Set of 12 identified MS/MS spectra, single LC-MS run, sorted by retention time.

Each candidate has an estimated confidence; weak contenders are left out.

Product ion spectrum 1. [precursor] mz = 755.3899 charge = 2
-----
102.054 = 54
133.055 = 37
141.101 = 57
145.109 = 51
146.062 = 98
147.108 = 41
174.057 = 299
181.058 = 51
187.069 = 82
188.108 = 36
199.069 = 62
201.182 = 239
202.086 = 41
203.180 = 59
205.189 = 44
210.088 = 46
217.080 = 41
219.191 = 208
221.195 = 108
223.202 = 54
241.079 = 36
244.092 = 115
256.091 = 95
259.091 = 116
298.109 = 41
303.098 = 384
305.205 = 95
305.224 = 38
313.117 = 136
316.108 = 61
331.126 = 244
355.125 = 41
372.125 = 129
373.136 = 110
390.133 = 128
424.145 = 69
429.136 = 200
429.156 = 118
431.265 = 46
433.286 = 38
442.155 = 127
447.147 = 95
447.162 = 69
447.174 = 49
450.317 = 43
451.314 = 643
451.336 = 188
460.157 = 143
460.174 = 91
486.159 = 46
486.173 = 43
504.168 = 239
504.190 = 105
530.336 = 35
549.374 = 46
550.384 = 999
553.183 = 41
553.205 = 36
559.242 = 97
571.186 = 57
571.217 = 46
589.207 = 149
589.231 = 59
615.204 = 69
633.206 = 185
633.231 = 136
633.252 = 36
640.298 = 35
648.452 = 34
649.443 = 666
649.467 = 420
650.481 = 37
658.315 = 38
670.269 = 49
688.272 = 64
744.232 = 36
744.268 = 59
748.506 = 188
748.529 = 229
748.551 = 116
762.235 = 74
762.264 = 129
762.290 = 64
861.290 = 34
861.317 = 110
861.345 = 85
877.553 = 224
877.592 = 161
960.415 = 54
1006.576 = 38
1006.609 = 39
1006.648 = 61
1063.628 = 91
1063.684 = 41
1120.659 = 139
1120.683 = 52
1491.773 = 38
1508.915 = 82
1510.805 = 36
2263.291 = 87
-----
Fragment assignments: y1 (451.31) | y2 (550.38) | y3 (649.44) | y4 (748.53) | y5 (877.55) | y6 (1006.61) | y7 (1063.63) | y8 (1120.66) | b1 (174.06) | b2 (303.10) | b3 (390.13) | b4 (447.15) | b5 (504.17) | b6 (633.21) | b7 (762.26) | b8 (861.32) | b9 (960.42) | b3-H2O (372.13) | b4-H2O (429.14) | b5-H2O (486.16) | b6-H2O (615.20) | b7-H2O (744.23) | a1 (146.06) | int. GE (187.07) | int. ES-H2O (199.07) | int. ES (217.08) | int. EE-H2O (241.08) | int. GGE (244.09) | int. EE (259.09) | E immonium (102.05)
Possible sequences:
- (ac)-MESGGEEVVVK(itraq8) 0.99
Monoisotopic mass: 1508.7699 Da; Measured neutral mass: 1508.765 Da

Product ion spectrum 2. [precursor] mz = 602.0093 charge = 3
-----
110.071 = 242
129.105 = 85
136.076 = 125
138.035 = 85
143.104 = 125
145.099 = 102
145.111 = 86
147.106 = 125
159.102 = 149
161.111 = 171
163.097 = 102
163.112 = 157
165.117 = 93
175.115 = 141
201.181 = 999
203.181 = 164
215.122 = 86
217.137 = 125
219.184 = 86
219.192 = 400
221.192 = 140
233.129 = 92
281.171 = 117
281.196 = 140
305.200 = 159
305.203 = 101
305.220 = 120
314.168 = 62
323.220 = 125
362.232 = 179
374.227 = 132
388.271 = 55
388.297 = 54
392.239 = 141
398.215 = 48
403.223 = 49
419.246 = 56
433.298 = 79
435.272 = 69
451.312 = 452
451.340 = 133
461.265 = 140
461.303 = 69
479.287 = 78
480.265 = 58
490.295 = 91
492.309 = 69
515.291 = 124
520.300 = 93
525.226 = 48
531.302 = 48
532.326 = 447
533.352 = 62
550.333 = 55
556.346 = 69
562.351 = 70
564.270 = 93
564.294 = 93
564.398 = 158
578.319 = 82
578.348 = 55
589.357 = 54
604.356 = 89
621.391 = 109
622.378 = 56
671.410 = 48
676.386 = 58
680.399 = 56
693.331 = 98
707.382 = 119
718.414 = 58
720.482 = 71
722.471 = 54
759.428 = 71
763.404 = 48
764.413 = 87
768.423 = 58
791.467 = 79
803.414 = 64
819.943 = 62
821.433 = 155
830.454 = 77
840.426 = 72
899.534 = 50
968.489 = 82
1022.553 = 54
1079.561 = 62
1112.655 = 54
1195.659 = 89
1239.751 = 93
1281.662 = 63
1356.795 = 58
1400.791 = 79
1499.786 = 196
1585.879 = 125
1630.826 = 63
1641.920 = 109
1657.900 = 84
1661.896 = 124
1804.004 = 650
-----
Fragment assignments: y3 (435.27) | y4 (532.33) | y6++ (556.35) | b1 (362.23) | b3 (564.29) | b4 (693.33) | y4-NH3 (515.29) | b7-H2O++ (676.39) | b8-NH3 (1499.79)
Possible sequences:
- (itraq8)-GSDEFK(itraq8)PFIR 0.90
Monoisotopic mass: 1803.0140 Da; Measured neutral mass: 1803.006 Da

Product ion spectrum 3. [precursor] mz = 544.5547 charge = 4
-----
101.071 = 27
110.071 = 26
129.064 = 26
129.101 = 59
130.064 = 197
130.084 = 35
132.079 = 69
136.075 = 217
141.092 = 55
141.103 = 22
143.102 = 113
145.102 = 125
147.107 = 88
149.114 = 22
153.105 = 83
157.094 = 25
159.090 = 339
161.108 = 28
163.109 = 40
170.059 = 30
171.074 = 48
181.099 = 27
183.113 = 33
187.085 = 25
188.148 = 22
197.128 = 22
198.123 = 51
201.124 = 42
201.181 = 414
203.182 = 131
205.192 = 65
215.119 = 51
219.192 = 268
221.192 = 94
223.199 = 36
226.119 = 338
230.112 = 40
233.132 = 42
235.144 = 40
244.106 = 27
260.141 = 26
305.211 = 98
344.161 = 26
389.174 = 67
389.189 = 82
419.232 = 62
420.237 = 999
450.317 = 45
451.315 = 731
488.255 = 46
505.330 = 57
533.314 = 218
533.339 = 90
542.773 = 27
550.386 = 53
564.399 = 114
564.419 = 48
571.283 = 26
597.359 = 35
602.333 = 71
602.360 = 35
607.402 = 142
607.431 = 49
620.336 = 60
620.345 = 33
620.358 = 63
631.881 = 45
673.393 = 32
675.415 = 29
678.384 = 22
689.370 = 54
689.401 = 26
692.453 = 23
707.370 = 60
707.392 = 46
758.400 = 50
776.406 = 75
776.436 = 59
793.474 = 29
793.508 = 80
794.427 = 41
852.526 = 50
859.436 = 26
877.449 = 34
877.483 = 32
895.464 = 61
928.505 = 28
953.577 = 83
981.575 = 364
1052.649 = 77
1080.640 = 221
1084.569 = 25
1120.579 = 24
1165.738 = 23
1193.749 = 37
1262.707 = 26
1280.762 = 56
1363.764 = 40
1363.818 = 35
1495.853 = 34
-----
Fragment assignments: y1 (451.32) | y2 (564.40) | y3 (692.45) | y4 (793.51) | y8 (1280.76) | b1 (420.24) | b2 (533.31) | b3 (620.36) | b4 (707.39) | b5 (794.43) | b6 (895.46) | b8 (1120.58) | y8-H2O++ (631.88) | y9-H2O (1363.76) | b3-H2O (602.33) | b4-H2O (689.37) | b5-H2O (776.41) | b6-H2O (877.45) | a2 (505.33) | Q immonium (101.07) | Y immonium (136.08) | intact tag (305.21)
Possible sequences:
- (itraq8)-DISSSTPQYVTQIK(itraq8) 0.99
Monoisotopic mass: 2174.2044 Da; Measured neutral mass: 2174.190 Da

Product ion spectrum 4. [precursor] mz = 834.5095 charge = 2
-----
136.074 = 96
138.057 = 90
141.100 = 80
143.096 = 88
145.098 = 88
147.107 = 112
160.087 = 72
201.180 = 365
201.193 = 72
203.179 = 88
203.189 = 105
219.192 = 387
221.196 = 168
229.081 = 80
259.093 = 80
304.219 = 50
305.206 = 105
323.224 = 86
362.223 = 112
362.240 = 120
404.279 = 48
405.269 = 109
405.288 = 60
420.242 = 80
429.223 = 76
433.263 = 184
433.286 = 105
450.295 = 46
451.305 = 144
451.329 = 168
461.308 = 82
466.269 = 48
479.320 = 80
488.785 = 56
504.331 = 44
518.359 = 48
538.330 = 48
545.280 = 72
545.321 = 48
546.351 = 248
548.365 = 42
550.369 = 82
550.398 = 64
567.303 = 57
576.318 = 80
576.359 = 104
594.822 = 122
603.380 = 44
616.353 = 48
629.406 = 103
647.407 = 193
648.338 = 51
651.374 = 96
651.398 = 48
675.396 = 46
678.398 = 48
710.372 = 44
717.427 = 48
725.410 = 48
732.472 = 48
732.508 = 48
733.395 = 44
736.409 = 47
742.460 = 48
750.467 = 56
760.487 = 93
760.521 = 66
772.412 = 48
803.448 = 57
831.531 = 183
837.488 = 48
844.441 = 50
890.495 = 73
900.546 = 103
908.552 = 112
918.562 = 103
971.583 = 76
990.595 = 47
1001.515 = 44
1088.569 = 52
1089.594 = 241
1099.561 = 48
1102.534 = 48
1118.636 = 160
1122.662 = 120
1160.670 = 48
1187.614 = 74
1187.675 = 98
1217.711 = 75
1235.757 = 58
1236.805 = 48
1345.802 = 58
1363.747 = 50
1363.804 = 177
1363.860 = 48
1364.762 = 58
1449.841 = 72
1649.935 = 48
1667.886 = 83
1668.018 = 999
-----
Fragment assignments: y1 (451.33) | y2 (550.40) | y4 (750.47) | y5 (837.49) | y6 (908.55) | y8 (1122.66) | y9 (1235.76) | b1 (362.24) | b3 (546.35) | b4 (647.41) | b5 (760.49) | b6 (831.53) | b7 (918.56) | b9 (1118.64) | b10 (1217.71) | y4-H2O (732.47) | b4-H2O (629.41) | b7-H2O (900.55) | b8-H2O (971.58) | a2 (405.27) | a3 (518.36) | p (1668.02)
Possible sequences:
- (itraq8)-GALTLASAEVK(itraq8) 0.99
Monoisotopic mass: 1667.0079 Da; Measured neutral mass: 1667.004 Da

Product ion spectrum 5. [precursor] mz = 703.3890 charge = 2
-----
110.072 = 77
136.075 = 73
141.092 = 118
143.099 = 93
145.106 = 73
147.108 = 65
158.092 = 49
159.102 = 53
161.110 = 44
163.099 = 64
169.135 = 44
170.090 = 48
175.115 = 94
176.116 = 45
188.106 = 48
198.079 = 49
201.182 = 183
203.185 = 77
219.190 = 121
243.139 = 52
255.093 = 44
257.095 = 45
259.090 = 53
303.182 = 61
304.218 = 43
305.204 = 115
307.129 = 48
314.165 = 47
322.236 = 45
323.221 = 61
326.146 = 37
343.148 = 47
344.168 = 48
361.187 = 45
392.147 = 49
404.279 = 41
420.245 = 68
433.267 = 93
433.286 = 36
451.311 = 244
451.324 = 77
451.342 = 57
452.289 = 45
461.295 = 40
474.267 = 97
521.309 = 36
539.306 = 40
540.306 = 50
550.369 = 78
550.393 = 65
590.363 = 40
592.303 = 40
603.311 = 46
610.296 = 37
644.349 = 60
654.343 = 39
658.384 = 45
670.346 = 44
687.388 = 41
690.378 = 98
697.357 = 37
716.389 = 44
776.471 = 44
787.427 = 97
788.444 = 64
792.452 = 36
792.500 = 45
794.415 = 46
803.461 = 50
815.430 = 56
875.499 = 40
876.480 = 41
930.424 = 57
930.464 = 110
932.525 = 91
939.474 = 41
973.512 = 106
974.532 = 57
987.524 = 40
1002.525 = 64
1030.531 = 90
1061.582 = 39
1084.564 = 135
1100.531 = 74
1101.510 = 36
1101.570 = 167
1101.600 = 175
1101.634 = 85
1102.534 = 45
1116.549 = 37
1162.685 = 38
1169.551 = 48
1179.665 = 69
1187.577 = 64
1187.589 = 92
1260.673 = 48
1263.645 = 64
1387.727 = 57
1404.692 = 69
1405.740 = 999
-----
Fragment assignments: y3 (361.19) | y4 (474.27) | y5 (603.31) | y6 (716.39) | y7 (787.43) | y8 (973.51) | b1 (433.27) | b3 (690.38) | b4 (803.46) | b5 (932.53) | y1-NH3 (158.09)
Possible sequences:
- (itraq8)-QWALEIGER 0.90
Monoisotopic mass: 1404.7668 Da; Measured neutral mass: 1404.763 Da

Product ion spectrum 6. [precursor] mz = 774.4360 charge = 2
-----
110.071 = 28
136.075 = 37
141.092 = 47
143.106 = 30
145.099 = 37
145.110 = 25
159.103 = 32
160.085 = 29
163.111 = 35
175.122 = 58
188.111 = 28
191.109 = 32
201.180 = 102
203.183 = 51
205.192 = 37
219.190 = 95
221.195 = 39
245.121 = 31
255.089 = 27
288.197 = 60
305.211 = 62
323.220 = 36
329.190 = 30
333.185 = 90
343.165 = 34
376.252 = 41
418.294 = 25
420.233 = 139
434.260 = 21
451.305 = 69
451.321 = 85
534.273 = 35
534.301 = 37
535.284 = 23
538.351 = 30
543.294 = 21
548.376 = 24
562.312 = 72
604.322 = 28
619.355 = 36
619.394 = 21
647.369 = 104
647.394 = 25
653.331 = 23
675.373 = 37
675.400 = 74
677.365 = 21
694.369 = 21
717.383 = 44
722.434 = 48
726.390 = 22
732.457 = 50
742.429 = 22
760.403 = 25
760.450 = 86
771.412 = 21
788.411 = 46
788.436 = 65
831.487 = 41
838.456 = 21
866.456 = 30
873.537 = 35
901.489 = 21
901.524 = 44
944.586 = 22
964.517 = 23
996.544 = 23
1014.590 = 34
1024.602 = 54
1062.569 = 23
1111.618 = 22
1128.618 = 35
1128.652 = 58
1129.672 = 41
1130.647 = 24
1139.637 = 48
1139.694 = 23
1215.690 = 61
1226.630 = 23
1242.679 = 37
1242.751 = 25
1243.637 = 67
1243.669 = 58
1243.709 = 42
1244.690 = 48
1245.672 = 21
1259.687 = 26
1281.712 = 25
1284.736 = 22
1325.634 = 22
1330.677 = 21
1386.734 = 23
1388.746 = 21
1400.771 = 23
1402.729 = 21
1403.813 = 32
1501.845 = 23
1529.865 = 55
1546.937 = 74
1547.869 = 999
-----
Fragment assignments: y1 (175.12) | y3 (333.19) | y7 (717.38) | y8 (788.44) | y9 (901.52) | y10 (1014.59) | y11 (1128.65) | b1 (420.23) | b2 (534.27) | b3 (647.37) | b4 (760.45) | b5 (831.49) | b6 (944.59) | b9 (1215.69) | y2-NH3 (245.12) | y8-NH3 (771.41) | y11-NH3 (1111.62) | b4-H2O (742.43) | a4 (732.46) | p (1547.87) | intact tag (305.21)
Possible sequences:
- (itraq8)-DNLIALGVDASR 0.99
Monoisotopic mass: 1546.8622 Da; Measured neutral mass: 1546.857 Da

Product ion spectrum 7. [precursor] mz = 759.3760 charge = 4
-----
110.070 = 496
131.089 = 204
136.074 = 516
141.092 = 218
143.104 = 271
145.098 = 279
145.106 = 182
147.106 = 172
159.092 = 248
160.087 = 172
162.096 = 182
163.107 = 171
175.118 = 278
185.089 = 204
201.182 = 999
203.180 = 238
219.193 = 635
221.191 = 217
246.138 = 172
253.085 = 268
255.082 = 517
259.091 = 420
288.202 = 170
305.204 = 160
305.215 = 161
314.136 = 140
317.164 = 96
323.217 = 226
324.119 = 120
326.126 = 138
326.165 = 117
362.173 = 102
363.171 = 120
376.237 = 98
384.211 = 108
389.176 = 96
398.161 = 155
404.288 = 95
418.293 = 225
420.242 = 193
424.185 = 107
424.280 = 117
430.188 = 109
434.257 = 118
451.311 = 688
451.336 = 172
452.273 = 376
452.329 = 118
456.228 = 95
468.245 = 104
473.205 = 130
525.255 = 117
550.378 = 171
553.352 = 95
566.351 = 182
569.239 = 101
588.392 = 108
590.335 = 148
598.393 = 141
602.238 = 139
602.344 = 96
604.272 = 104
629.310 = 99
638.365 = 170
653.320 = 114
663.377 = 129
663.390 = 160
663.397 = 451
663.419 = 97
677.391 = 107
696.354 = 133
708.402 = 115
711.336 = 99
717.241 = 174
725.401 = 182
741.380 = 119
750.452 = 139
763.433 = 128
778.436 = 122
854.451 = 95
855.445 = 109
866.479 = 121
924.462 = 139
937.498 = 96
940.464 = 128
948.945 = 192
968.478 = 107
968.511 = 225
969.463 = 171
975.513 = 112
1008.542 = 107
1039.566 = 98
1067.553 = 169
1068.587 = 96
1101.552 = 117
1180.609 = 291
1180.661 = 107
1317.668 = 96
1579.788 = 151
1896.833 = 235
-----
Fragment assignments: y1 (451.31) | y2 (566.35) | y3 (663.40) | b1 (452.27) | b2 (638.37) | b3 (725.40) | b4 (854.45) | b5 (968.48) | b6 (1067.55) | b7 (1180.61) | b8 (1317.67) | b13 (1896.83) | b13++ (948.95) | a1 (424.28) | H immonium (110.07) | W immonium (159.09) | intact tag (305.22)
Possible sequences:
- (itraq8)-FWSENVIHSDFDDLTSSSPDK(itraq8) 0.99
Monoisotopic mass: 3033.4817 Da; Measured neutral mass: 3033.475 Da

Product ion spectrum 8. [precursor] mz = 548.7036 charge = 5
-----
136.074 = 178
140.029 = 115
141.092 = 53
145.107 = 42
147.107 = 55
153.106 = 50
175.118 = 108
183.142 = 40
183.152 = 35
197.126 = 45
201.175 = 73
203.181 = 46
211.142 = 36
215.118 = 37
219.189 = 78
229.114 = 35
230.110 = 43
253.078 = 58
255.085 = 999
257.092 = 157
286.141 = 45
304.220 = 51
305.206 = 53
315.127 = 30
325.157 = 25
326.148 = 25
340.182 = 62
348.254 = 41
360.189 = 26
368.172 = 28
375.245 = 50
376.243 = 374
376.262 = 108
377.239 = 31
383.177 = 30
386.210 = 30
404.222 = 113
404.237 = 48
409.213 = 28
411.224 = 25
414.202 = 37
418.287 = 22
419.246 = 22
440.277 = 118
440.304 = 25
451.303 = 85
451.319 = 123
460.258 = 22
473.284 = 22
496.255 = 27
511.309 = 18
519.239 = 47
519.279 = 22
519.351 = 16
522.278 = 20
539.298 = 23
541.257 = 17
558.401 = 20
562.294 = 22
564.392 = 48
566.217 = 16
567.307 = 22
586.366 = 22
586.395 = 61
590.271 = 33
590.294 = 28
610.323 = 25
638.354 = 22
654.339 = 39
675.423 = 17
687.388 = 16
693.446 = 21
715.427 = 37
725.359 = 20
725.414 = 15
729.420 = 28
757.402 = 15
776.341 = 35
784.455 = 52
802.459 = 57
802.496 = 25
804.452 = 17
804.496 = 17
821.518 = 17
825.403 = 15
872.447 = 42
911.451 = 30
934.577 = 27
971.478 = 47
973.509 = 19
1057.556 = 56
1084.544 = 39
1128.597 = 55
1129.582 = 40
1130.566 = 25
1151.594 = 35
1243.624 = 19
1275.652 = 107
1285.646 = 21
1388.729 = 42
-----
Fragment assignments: y1 (451.32) | y2 (564.39) | y3 (693.45) | y4 (821.52) | y5 (934.58) | b1 (376.24) | b3 (586.40) | b4 (715.43) | b5 (802.46) | b8 (1151.59) | y3-H2O (675.42) | y11-H2O++ (729.42) | b5-H2O (784.46) | a1 (348.25) | a3 (558.40) | int. DIG (286.14) | Y immonium (136.07)
Possible sequences:
- (itraq8)-APLESYADIGGLDAQIQEIK(itraq8) 0.99
Monoisotopic mass: 2738.4952 Da; Measured neutral mass: 2738.482 Da

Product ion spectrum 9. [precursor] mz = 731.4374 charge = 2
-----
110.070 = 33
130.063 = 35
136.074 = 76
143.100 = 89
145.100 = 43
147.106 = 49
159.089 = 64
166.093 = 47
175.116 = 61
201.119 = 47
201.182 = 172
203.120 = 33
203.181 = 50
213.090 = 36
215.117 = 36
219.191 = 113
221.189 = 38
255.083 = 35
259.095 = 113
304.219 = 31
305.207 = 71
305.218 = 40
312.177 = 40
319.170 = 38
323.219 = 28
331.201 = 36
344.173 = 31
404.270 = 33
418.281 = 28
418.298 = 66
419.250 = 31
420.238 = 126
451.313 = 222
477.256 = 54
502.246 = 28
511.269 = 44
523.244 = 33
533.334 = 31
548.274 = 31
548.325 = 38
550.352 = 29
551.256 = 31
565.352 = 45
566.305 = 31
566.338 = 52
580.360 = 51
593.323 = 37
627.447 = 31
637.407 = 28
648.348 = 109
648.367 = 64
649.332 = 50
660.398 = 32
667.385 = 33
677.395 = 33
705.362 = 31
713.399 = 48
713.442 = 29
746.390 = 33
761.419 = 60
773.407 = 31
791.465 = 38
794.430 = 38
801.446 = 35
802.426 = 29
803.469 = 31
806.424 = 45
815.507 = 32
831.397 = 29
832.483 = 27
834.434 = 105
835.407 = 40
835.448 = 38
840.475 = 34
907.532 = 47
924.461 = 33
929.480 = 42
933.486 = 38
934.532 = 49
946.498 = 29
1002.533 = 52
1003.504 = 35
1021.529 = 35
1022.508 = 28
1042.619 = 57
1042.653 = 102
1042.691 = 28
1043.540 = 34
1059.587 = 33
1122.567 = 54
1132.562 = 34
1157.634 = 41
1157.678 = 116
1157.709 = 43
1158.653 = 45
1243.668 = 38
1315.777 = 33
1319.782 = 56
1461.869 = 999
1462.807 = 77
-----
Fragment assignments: y1 (175.12) | y7 (815.51) | y10 (1042.65) | b1 (420.24) | b2 (477.26) | b5 (794.43) | b6 (907.53) | p (1461.87)
Possible sequences:
- (itraq8)-DGGIFLLLGPR 0.90
Monoisotopic mass: 1460.8658 Da; Measured neutral mass: 1460.860 Da

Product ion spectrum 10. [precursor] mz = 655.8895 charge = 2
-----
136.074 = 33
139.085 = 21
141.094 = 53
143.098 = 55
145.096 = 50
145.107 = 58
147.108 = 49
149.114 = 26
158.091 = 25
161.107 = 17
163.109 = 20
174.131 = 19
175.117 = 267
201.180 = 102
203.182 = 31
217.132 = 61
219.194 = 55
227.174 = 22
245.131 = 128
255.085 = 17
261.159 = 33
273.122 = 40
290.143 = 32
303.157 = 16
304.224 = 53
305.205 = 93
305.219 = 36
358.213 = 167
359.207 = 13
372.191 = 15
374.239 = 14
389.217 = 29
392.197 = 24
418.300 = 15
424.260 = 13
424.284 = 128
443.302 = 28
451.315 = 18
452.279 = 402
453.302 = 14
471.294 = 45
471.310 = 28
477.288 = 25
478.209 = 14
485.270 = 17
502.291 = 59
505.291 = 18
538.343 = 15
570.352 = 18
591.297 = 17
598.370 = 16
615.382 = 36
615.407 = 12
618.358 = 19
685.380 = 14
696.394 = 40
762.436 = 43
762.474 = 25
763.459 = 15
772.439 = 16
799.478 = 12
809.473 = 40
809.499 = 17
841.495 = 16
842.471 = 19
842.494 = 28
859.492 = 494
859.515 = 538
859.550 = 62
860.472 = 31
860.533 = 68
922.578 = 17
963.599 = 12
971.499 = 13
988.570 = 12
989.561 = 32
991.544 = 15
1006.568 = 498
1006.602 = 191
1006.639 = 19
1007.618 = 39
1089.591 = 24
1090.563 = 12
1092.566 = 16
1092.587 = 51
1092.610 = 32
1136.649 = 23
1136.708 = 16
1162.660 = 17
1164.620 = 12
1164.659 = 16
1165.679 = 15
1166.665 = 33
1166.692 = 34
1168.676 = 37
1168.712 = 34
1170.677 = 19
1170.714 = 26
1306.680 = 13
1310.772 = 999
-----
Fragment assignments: y1 (175.12) | y2 (290.14) | y3 (389.22) | y4 (502.29) | y5 (615.38) | y6 (762.44) | y7 (859.52) | b1 (452.28) | b3 (696.39) | b4 (809.50) | b5 (922.58) | b7 (1136.65) | y1-NH3 (158.09) | y2-NH3 (273.12) | y3-NH3 (372.19) | y4-NH3 (485.27) | y7-H2O (841.50) | y7-NH3 (842.47) | a1 (424.28) | p (1310.77) | int. PFL (358.21) | int. FLL (374.24) | int. PFLL (471.29)
Possible sequences:
- (itraq8)-FPFLLVDR 0.99
Monoisotopic mass: 1309.7701 Da; Measured neutral mass: 1309.764 Da

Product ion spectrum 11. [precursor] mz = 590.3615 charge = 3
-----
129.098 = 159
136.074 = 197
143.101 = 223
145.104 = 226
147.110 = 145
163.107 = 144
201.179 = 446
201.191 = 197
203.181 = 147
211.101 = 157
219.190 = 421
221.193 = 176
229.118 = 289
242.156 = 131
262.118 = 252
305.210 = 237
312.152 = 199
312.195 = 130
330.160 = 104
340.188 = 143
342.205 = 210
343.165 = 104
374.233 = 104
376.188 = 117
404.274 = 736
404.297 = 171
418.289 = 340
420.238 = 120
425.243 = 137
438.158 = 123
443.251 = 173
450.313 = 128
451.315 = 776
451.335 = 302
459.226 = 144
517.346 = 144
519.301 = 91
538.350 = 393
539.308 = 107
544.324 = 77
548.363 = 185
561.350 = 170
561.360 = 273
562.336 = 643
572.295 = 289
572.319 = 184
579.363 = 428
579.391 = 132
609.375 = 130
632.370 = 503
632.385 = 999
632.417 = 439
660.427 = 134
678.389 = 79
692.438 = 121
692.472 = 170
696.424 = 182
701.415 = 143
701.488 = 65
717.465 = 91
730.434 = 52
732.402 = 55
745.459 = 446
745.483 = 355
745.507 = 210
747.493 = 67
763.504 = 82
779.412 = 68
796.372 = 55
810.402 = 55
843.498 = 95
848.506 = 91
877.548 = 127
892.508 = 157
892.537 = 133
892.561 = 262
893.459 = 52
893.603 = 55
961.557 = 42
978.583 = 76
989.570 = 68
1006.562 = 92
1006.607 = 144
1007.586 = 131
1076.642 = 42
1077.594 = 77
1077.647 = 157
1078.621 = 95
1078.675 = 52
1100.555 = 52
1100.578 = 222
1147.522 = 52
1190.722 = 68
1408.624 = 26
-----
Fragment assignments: y1 (451.32) | y2 (579.39) | y3 (692.47) | y4 (763.50) | y5 (877.55) | b1 (404.27) | b3 (632.39) | b4 (745.48) | b5 (892.54) | b6 (1006.61) | b7 (1077.65) | b8 (1190.72) | y6-NH3 (1007.59) | b6-NH3 (989.57) | int. IDL (342.21) | int. DLF (376.19)
Possible sequences:
- (itraq8)-VIDLFNALQK(itraq8) 0.99
Monoisotopic mass: 1768.0708 Da; Measured neutral mass: 1768.063 Da

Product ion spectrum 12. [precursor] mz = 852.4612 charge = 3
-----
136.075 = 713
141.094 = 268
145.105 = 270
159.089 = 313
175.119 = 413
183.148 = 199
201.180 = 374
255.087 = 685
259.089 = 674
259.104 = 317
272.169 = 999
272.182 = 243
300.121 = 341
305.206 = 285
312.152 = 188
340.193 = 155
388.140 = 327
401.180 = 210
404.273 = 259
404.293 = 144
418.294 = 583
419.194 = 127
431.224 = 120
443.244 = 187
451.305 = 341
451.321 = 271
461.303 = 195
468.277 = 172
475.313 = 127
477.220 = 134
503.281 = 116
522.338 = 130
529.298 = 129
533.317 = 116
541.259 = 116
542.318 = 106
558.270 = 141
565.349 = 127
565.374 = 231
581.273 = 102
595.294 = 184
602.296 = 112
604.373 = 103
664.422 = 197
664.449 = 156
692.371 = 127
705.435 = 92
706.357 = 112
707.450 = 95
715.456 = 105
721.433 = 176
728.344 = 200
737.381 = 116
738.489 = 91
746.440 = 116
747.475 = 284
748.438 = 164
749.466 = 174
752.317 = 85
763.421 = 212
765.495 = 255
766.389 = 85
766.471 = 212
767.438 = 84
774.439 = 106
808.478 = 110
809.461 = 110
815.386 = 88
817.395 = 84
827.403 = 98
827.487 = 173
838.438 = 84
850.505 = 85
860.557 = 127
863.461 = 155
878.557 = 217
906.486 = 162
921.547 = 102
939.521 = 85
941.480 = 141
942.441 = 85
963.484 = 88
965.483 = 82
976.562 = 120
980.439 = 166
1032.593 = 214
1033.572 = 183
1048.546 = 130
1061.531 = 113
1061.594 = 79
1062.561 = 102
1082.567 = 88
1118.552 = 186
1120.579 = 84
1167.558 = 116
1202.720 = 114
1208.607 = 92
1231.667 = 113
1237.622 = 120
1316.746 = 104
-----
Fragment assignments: y1 (175.12) | y2 (272.17) | y9 (1061.53) | y10 (1118.55) | b1 (418.29) | b2 (565.37) | b3 (664.42) | b4 (765.50) | b5 (878.56) | b4-H2O (747.48) | b5-H2O (860.56) | int. PSD (300.12) | Y immonium (136.08)
Possible sequences:
- (itraq8)-IFVTIPSDFLGPITAEYDPR 0.90
Monoisotopic mass: 2554.3626 Da; Measured neutral mass: 2554.362 Da

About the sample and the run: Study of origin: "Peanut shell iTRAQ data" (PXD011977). Organism: Arachis hypogaea. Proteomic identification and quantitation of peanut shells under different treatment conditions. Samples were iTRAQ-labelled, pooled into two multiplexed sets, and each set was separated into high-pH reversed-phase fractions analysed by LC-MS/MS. The sample: run type: fraction series; material: shell; extract: high-pH reversed-phase peptide fraction; itraq channels: mixed treatment conditions. The proteins were cleaved with trypsin. The instrument used was TripleTOF 5600.